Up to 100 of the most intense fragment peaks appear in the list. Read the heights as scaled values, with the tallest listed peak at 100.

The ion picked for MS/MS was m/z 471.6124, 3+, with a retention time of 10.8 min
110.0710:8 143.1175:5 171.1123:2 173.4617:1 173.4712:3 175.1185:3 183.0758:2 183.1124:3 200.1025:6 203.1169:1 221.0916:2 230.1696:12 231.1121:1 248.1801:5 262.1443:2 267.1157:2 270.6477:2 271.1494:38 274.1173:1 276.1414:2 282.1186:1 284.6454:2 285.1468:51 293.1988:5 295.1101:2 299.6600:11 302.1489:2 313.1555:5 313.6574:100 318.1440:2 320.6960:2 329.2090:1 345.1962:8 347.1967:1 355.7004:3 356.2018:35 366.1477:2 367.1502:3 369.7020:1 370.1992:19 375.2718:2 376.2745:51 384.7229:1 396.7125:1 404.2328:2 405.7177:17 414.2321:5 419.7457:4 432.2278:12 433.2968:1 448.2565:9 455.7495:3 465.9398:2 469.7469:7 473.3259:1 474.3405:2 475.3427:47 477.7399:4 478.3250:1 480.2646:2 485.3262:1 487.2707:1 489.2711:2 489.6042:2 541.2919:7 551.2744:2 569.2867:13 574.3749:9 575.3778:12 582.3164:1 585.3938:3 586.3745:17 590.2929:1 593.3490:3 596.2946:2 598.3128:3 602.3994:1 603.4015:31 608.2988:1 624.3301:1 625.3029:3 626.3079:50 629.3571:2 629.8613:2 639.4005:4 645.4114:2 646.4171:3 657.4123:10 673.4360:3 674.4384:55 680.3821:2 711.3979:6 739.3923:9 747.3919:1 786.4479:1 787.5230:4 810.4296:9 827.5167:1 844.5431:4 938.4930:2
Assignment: [+229.1629]-DSHGIAQVK[+229.1629] (high, 99%)
Chemical formula: C56[13C]8H107N15[15N]2O18
Theoretical neutral mass: 1411.8189 Da
Share of listed intensity explained: 71%
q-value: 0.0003
Observed mass: 1411.815 Da
Assigned peaks: 110.0710 [immonium H], 143.1175 [internal-GI-CO], 171.1123 [internal-GI], 200.1025 [internal-AQ], 230.1696 [whole tag], 276.1414 [b3-H2O^2+], 282.1186 [internal-SHG], 285.1468 [b3^2+], 313.6574 [b4^2+], 329.2090 [y4-NH3^2+], 345.1962 [b1], 370.1992 [b5^2+], 376.2745 [y1], 396.7125 [b6-H2O^2+], 404.2328 [a2], 405.7177 [b6^2+], 432.2278 [b2], 465.9398 [precursor-NH3^3+], 469.7469 [b7^2+], 475.3427 [y2], 541.2919 [a3], 551.2744 [b3-H2O], 569.2867 [b3], 585.3938 [y3-H2O], 586.3745 [y3-NH3], 598.3128 [a4], 603.4015 [y3], 608.2988 [b4-H2O], 626.3079 [b4], 657.4123 [y4-NH3], 674.4384 [y4], 711.3979 [a5], 739.3923 [b5], 787.5230 [y5], 810.4296 [b6], 827.5167 [y6-NH3], 844.5431 [y6], 938.4930 [b7]

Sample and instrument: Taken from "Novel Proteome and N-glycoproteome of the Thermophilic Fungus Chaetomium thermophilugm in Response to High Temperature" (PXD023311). Organism of origin: Thermochaetoides thermophila. Sample conditions: strain: CGMCC 3.17990; material: mycelium; medium: CCM medium; time: 3 days growth; temperature: 30, 50 and 55 °C mixed in one TMT set; fraction: 1. Digestion was done with trypsin. Instrument used: Q Exactive Plus. Fragmentation used: HCD.